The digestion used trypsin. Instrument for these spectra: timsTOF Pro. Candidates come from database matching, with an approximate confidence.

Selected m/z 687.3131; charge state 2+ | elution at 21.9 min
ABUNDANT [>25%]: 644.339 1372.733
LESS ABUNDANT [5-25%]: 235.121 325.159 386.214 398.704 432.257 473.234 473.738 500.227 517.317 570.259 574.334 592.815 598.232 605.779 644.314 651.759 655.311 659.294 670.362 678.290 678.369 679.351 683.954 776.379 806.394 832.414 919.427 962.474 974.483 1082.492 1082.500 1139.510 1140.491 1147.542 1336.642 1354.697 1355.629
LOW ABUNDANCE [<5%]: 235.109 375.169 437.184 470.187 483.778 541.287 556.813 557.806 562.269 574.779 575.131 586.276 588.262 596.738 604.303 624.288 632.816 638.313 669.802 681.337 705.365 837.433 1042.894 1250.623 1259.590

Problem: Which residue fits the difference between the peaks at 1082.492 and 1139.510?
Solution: The distance between the peaks is 57.018, which fits the residue mass of glycine (G), 57.021.

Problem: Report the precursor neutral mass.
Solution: Mass (neutral) 1372.612 Da, computed as (m/z − 1.00728) × 2.

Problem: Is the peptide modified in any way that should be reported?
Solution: Yes, specifically oxidation on M6.

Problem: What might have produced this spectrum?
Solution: YAGYQM(ox)PDGSIR (99%)

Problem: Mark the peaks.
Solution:
235.11,b2
432.26,y4
437.18,b4-18
570.26,y10^2
605.78,y11^2
644.34,y6
655.31,parent-64^2
919.43,y8
1082.49,y9
1139.51,y10

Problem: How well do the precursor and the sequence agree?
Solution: Against the calculated m/z of 687.3114, the error is +2.5 ppm.

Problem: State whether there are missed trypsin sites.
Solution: No missed cleavages.

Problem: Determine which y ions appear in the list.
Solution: y4, y6, y8, y9, y10 and y11.